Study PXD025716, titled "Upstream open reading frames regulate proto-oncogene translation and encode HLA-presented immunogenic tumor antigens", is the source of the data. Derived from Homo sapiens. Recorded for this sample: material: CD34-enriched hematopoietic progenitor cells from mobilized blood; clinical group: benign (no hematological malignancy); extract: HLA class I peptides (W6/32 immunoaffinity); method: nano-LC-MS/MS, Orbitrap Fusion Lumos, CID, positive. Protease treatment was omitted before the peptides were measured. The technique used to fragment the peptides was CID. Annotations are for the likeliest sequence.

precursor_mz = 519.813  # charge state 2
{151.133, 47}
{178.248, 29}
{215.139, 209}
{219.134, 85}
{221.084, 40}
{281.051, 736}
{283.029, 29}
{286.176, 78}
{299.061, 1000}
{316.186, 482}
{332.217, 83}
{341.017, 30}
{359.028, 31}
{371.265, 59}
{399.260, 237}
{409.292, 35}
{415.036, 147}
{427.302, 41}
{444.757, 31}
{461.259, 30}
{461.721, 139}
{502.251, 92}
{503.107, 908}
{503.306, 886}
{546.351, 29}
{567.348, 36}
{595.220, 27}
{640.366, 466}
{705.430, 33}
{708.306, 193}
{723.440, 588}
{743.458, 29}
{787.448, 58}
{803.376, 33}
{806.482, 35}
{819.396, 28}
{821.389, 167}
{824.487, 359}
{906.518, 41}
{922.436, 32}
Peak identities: y3 316.19 | y7 640.37 | b2 215.14 | b3 286.18 | b4 399.26 | b6 567.35 | b8 723.44 | b9 824.49 | b8-H2O 705.43 | b9-H2O 806.48 | a4 371.27
Proposed peptides:
* TLALPAGVTPV, probability 99%
Modified residues: none
Elemental formula: C48H83N11O14
Explained intensity: 34%
Bonds covered: 6 of 10
Protein match: Transcription initiation factor IIA subunit 1 (GTF2A1, P52655)
Residues: 142-152
Protein's organism: Homo sapiens
Neutral mass: 1037.611 Da
Residues whose order the peaks leave open: T1-L2, P5-A6, G7-V8, P10-V11
Likely interfering peptide: SM[+15.9949]MQTLLTV (2+, m/z 520.26): y2 219.13 | y3 332.22 | y5 546.35 | b5 595.22 | b6 708.31 | b7 821.39 | b8 922.44